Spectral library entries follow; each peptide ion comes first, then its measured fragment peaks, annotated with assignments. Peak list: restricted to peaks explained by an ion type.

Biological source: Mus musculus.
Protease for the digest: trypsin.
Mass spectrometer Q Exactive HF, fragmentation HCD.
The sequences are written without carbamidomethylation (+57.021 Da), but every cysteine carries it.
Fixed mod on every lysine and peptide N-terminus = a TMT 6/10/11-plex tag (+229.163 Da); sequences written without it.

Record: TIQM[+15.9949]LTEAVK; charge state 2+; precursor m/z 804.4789
230.170 / 100.0 = cleaved tag
303.223 / 20.1 = a1
331.217 / 65.0 = b1
376.275 / 61.6 = y1
416.307 / 20.6 = a2
444.302 / 34.7 = b2
475.344 / 22.9 = y2
544.366 / 14.3 = a3
546.381 / 31.0 = y3
572.361 / 42.9 = b3
655.397 / 19.8 = b4-CH4SO
675.423 / 21.0 = y4
768.483 / 14.1 = b5-CH4SO
772.477 / 30.8 = p-CH4SO²⁺
776.472 / 18.5 = y5
869.530 / 7.2 = b6-CH4SO
889.557 / 13.4 = y6
972.596 / 12.1 = y7-CH4SO
998.573 / 19.0 = b7-CH4SO
1069.610 / 14.7 = b8-CH4SO
1100.650 / 6.8 = y8-CH4SO
Reliability: 99%

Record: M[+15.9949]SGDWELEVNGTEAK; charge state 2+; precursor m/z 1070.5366
159.092 / 5.7 = imm(W)
230.170 / 100.0 = cleaved tag
376.275 / 38.1 = y1
377.206 / 5.9 = b1
400.238 / 9.1 = b2-CH4SO
447.312 / 38.7 = y2
457.260 / 7.2 = b3-CH4SO
572.288 / 84.6 = b4-CH4SO
576.356 / 16.3 = y3
636.285 / 8.7 = b4
677.403 / 8.7 = y4
734.424 / 23.2 = y5
758.367 / 14.9 = b5-CH4SO
831.440 / 6.4 = y6-NH3
848.468 / 26.5 = y6
887.409 / 43.3 = b6-CH4SO
947.536 / 18.7 = y7
1000.492 / 16.4 = b7-CH4SO
1038.532 / 7.7 = p-CH4SO²⁺
1076.577 / 9.5 = y8
1129.535 / 30.5 = b8-CH4SO
1189.662 / 8.2 = y9
1228.603 / 8.5 = b9-CH4SO
1504.779 / 7.5 = y11
Reliability: 99%

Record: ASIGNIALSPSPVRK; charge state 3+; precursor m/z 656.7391
230.170 / 100.0 = cleaved tag
273.212 / 8.7 = a1
301.207 / 9.0 = b1
376.276 / 23.4 = y1
388.238 / 26.5 = b2
501.324 / 6.7 = b3
558.344 / 12.8 = b4
672.387 / 59.3 = b5
785.470 / 7.3 = b6
856.508 / 21.3 = b7
895.554 / 11.0 = y6-NH3
912.579 / 10.5 = y6
999.618 / 7.2 = y7
1183.730 / 7.5 = y9
1184.741 / 8.1 = y9 13C
Reliability: 99%